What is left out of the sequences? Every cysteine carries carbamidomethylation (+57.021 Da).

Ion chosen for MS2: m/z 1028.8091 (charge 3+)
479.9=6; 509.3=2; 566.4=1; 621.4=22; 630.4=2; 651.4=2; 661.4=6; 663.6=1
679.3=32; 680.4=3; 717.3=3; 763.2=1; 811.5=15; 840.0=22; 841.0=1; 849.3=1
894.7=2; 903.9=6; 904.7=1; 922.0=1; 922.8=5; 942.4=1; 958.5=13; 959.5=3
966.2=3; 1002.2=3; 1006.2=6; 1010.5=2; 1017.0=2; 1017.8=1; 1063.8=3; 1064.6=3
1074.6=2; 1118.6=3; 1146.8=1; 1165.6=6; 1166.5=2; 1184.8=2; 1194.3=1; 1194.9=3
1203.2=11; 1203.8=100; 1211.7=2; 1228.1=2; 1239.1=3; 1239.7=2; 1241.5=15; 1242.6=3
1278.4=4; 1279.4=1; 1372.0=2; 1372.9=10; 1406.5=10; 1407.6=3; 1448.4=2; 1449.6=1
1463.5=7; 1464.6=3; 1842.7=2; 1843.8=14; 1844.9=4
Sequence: unassigned

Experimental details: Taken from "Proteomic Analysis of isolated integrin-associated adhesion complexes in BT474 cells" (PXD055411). Taxonomy: Homo sapiens. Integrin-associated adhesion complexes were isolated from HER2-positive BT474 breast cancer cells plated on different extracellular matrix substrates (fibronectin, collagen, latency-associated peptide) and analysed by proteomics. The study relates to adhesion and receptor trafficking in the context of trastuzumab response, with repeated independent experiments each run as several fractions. Conditions of this sample: strain: BT474; material: isolated integrin-associated adhesion complexes. Instrument for these spectra: LTQ FT. Fragment tolerance: 0.5 m/z.